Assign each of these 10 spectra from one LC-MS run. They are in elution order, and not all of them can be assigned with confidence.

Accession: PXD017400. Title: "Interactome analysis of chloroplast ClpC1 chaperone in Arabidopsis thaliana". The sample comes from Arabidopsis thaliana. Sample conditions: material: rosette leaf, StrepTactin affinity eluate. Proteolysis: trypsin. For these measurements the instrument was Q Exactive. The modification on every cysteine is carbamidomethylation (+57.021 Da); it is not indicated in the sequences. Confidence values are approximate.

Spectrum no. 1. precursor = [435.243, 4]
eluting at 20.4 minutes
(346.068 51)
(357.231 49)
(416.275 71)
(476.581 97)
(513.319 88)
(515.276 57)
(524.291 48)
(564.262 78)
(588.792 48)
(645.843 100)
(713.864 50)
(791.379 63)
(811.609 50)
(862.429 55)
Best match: LVVHLADKAQVCTQR
Estimated confidence: probable
Theoretical neutral mass: 1736.9356 Da | Bonds covered: 5 of 14 | Neutral mass: 1736.943 Da
Ions assigned: y4 = 564.262; y10(2+) = 588.792; y12(2+) = 713.864; y6 = 791.379; y7 = 862.429

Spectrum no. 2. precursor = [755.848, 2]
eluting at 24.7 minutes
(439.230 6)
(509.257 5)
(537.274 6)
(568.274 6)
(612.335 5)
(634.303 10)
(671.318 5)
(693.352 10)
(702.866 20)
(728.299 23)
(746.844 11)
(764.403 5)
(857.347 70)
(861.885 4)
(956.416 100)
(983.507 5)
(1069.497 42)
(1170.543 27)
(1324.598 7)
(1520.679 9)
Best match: GEGPTLVECETYR
Estimated confidence: secure
Theoretical neutral mass: 1509.6770 Da | Bonds covered: 8 of 12 | Neutral mass: 1509.681 Da
Ions assigned: y3 = 439.230; b6-18 = 537.274; y4 = 568.274; y10(2+) = 634.303; y5 = 728.299; p-18(2+) = 746.844; y6 = 857.347; y7 = 956.416; y8 = 1069.497; y9 = 1170.543

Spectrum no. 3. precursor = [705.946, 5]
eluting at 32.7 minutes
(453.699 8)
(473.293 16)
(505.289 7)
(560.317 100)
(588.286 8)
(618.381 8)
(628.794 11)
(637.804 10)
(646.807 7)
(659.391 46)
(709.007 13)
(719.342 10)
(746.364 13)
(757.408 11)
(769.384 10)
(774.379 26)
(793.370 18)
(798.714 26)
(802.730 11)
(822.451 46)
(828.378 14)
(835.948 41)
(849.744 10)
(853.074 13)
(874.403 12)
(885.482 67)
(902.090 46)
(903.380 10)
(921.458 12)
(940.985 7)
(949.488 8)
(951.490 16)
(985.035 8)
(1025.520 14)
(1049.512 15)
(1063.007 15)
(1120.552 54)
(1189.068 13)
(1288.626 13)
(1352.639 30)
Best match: GKGMVDSVFQAPM[+15.9949]GTGTHHAVLSSYEYVSQGLR
Estimated confidence: probable
Theoretical neutral mass: 3524.6817 Da | Bonds covered: 12 of 32 | Neutral mass: 3524.694 Da
Ions assigned: y4 = 473.293; y5 = 560.317; b6 = 588.286; y6 = 659.391; b21(3+) = 709.007; b8 = 774.379; y22(3+) = 802.730; y7 = 822.451; b26(3+) = 902.090; b9 = 921.458; y8 = 951.490; b10 = 1049.512; b21(2+) = 1063.007; b11 = 1120.552; y11 = 1288.626; b26(2+) = 1352.639

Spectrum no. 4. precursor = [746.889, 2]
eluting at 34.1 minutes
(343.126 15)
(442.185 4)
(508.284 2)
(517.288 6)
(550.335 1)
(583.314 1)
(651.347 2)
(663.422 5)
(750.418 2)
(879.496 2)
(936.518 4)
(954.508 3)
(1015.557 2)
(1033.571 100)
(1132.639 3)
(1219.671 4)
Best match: DASSVPGTDIVLYR
Estimated confidence: uncertain
Other possibilities: DSASVPGTDIVLYR (uncertain)
Neutral mass: 1491.763 Da
Ions assigned under the best match: b4-18 = 343.126; y9-18(2+) = 508.284; y9(2+) = 517.288; y4 = 550.335; internal PGTDIV = 583.314; y5 = 663.422; y7 = 879.496; y8 = 936.518; y9-18 = 1015.557; y9 = 1033.571; y10 = 1132.639; y11 = 1219.671

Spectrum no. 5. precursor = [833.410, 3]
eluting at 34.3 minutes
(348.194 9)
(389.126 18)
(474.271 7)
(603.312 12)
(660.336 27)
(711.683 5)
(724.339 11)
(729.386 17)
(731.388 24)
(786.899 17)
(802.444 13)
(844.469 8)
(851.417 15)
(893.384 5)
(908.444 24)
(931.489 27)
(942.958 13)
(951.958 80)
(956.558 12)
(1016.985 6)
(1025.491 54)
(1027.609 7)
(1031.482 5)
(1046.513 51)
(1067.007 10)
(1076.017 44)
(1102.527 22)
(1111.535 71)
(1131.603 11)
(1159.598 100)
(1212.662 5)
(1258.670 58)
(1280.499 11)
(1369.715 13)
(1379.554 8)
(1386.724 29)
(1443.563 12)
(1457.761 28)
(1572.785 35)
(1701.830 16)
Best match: YLATFSNEDAQVLDEAKEEAVR
Estimated confidence: secure
Theoretical neutral mass: 2497.1973 Da | Bonds covered: 16 of 21 | Neutral mass: 2497.208 Da
Ions assigned: b3 = 348.194; y4 = 474.271; y5 = 603.312; y13(2+) = 729.386; y14(2+) = 786.899; y7 = 802.444; y15(2+) = 851.417; y16(2+) = 908.444; y8 = 931.489; y17-18(2+) = 942.958; y17(2+) = 951.958; y18-17(2+) = 1016.985; y18(2+) = 1025.491; y9 = 1046.513; y19-18(2+) = 1067.007; y19(2+) = 1076.017; y20-18(2+) = 1102.527; y20(2+) = 1111.535; y10 = 1159.598; y11 = 1258.670; y12-17 = 1369.715; y12 = 1386.724; y13 = 1457.761; y14 = 1572.785; y15 = 1701.830

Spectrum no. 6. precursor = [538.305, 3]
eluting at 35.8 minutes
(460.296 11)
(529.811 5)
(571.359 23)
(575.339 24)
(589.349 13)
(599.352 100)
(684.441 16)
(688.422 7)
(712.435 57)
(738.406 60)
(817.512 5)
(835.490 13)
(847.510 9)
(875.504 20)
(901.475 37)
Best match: LRLSEIYYDSLLK
Estimated confidence: probable
Theoretical neutral mass: 1611.8872 Da | Bonds covered: 4 of 12 | Neutral mass: 1611.893 Da
Ions assigned: a5 = 571.359; y5 = 575.339; b5 = 599.352; a6 = 684.441; b6 = 712.435; y6 = 738.406; a7 = 847.510; b7 = 875.504; y7 = 901.475

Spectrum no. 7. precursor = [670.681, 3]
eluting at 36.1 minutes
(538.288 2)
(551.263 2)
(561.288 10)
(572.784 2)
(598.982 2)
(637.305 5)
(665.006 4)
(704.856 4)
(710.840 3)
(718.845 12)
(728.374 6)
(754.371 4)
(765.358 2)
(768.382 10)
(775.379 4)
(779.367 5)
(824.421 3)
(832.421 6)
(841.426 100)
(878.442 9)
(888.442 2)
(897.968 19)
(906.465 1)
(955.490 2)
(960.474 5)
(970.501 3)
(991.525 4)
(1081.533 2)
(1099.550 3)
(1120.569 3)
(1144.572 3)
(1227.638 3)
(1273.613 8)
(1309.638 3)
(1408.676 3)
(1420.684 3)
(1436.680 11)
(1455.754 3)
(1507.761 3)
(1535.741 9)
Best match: TNLPEDLKERFEEYVK
Estimated confidence: probable
Theoretical neutral mass: 2009.0106 Da | Bonds covered: 7 of 15 | Neutral mass: 2009.021 Da
Ions assigned: y4 = 538.288; y13(3+) = 561.288; y14(3+) = 598.982; p-17(3+) = 665.006; y11(2+) = 728.374; y13-18(2+) = 832.421; y13(2+) = 841.426; y14(2+) = 897.968; y7 = 970.501; y8-18 = 1081.533; y8 = 1099.550; y9 = 1227.638; y11 = 1455.754

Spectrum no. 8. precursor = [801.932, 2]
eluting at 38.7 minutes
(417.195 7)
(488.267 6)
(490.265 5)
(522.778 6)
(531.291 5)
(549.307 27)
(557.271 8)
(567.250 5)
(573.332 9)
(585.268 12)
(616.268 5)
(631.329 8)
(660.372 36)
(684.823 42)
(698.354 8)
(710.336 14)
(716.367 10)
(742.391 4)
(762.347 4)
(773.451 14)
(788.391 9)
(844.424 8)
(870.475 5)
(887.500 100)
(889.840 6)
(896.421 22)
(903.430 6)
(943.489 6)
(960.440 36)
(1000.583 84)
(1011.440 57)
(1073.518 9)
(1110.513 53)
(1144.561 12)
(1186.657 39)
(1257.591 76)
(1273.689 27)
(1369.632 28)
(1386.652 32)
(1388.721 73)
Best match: TLDSWINISNLAQK
Estimated confidence: secure
Theoretical neutral mass: 1601.8413 Da | Bonds covered: 9 of 13 | Neutral mass: 1601.849 Da
Ions assigned: b4 = 417.195; y5 = 573.332; b5-18 = 585.268; y6 = 660.372; b6-18 = 698.354; b6 = 716.367; y13-18(2+) = 742.391; y7 = 773.451; y8-17 = 870.475; y8 = 887.500; b8 = 943.489; y9 = 1000.583; b10 = 1144.561; y10 = 1186.657; y11 = 1273.689; y12 = 1388.721

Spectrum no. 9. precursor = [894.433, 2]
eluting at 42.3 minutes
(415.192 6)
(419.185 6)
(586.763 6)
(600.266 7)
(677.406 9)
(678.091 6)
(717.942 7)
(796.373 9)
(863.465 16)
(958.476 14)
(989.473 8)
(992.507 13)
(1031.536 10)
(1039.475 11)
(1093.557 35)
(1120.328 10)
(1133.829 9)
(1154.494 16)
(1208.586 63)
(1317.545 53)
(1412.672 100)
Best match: EFVGFDTEADEFIIR
Estimated confidence: probable
Theoretical neutral mass: 1786.8414 Da | Bonds covered: 6 of 14 | Neutral mass: 1786.851 Da
Ions assigned: y5 = 677.406; y7 = 863.465; y8 = 992.507; y9 = 1093.557; y10 = 1208.586; y12 = 1412.672

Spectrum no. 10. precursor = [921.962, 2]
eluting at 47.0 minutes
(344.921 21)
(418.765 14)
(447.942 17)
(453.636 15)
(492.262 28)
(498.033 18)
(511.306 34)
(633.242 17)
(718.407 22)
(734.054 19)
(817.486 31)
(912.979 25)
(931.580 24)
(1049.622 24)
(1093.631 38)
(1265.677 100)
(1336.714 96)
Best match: DIYDAGDYLVLITTDR
Estimated confidence: probable
Theoretical neutral mass: 1841.9047 Da | Bonds covered: 5 of 15 | Neutral mass: 1841.909 Da
Ions assigned: y6 = 718.407; y7 = 817.486; y9 = 1093.631; y11 = 1265.677; y12 = 1336.714